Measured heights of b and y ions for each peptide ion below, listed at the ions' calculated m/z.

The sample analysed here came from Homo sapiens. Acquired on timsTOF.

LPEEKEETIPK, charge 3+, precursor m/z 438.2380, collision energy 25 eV
244.166 [31] "y2"
357.250 [43] "y3"
458.297 [40] "y4"
478.732 [53] "b8^2+"
487.264 [100] "y8^2+"
551.785 [40] "y9^2+"
600.311 [56] "y10^2+"
716.383 [96] "y6"
844.477 [52] "y7"
855.409 [23] "b7"
956.457 [50] "b8"
973.520 [84] "y8"
1102.563 [28] "y9"

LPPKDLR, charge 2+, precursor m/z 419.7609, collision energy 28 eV
288.203 [24] "y2"
403.230 [25] "y3"
551.319 [22] "b5"
628.378 [100] "y5"
664.403 [12] "b6"
725.430 [24] "y6"

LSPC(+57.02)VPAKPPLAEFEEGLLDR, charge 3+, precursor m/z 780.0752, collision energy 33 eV
403.230 [22] "y3"
458.207 [27] "b4"
475.760 [100] "b9^2+"
516.314 [34] "y4"
554.269 [37] "y9^2+"
557.275 [62] "b5"
573.336 [29] "y5"
616.347 [23] "b12^2+"
654.328 [18] "b6"
680.868 [33] "b13^2+"
702.378 [35] "y6"
743.383 [57] "y13^2+"
831.421 [32] "y7"
842.949 [40] "y15^2+"
853.460 [32] "b8"
891.475 [37] "y16^2+"
941.009 [50] "y17^2+"
950.513 [26] "b9"
978.489 [18] "y8"
1021.025 [39] "y18^2+"
1069.551 [48] "y19^2+"
1178.569 [35] "y10"

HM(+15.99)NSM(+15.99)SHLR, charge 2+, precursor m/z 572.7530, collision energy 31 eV
288.203 [100] "y2"
633.212 [21] "b5"
857.303 [19] "b7"
860.404 [32] "y7"
970.387 [7] "b8"

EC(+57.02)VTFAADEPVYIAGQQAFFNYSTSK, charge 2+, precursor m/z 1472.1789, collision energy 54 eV
290.081 [100] "b2"
422.225 [46] "y4"
708.302 [79] "b6"
779.339 [31] "b7"
1023.409 [64] "b9"
1219.530 [38] "b11"
1320.622 [19] "y11"
1377.643 [36] "y12"
1448.680 [39] "y13"
1495.677 [42] "b13"

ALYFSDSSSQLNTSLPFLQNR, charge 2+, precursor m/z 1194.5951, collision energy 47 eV
348.192 [85] "b3"
677.373 [100] "y5"
774.426 [81] "y6"
887.510 [93] "y7"
1614.765 [75] "b15"

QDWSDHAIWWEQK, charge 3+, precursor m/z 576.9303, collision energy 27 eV
275.171 [19] "y2"
385.149 [29] "b6^2+"
388.690 [34] "y5^2+"
404.214 [44] "y3"
420.667 [48] "b7^2+"
477.209 [23] "b8^2+"
549.280 [29] "y8^2+"
590.293 [30] "y4"
606.793 [38] "y9^2+"
650.309 [100] "y10^2+"
663.289 [44] "b10^2+"
743.349 [27] "y11^2+"
769.290 [25] "b6"
776.373 [16] "y5"
800.863 [50] "y12^2+"
840.327 [21] "b7"
889.457 [39] "y6"
953.411 [11] "b8"
960.494 [23] "y7"

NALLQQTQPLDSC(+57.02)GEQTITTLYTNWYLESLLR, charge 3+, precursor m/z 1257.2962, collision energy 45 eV
401.287 [35] "y3"
488.319 [95] "y4"
617.362 [33] "y5"
730.446 [57] "y6"
769.420 [49] "b7"
886.965 [100] "y14^2+"
897.479 [45] "b8"
1193.631 [19] "y9"
1222.643 [39] "b11"
1294.679 [54] "y10"
1570.826 [27] "y12"

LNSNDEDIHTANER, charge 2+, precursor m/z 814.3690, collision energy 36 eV
228.134 [45] "b2"
418.204 [40] "y3"
429.209 [16] "b4"
489.242 [28] "y4"
544.236 [45] "b5"
590.289 [52] "y5"
673.279 [24] "b6"
727.348 [100] "y6"
788.306 [81] "b7"
840.432 [52] "y7"
901.390 [33] "b8"
955.459 [40] "y8"
1038.449 [29] "b9"
1084.502 [42] "y9"
1139.496 [63] "b10"
1199.529 [40] "y10"
1210.533 [19] "b11"
1400.604 [27] "y12"

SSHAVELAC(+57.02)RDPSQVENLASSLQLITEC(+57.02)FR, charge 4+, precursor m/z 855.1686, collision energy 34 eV
413.200 [74] "y6^2+"
482.218 [65] "y3"
482.236 [60] "b5"
533.771 [67] "y8^2+"
611.261 [68] "y4"
611.278 [100] "b6"
613.783 [32] "b11^2+"
633.829 [88] "y10^2+"
712.308 [83] "y5"
724.362 [61] "b7"
769.854 [40] "b14^2+"
819.389 [69] "b15^2+"
825.392 [46] "y6"
883.910 [53] "b16^2+"
938.476 [43] "y7"
940.483 [24] "y16^2+"
940.931 [99] "b17^2+"
997.473 [51] "b18^2+"
1032.992 [51] "b19^2+"
1066.535 [43] "y8"
1076.508 [44] "b20^2+"
1111.531 [40] "b10"
1120.024 [51] "b21^2+"
1176.566 [55] "b22^2+"
1179.619 [33] "y9"
1240.595 [49] "b23^2+"
1297.137 [28] "b24^2+"
1353.683 [32] "y11"

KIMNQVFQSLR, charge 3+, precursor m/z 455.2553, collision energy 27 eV
288.203 [55] "y2"
308.168 [66] "b5^2+"
357.702 [100] "b6^2+"
373.227 [38] "b3"
375.219 [77] "y6^2+"
487.270 [16] "b4"
503.294 [45] "y4"
615.328 [45] "b5"
618.332 [46] "y10^2+"
650.362 [72] "y5"
714.397 [34] "b6"
749.430 [31] "y6"

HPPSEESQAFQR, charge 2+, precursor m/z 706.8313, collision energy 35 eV
235.119 [64] "b2"
521.283 [100] "y4"
677.289 [56] "b6"
736.374 [80] "y6"
963.417 [41] "b9"
1081.491 [23] "y9"
1178.544 [23] "y10"
1275.596 [25] "y11"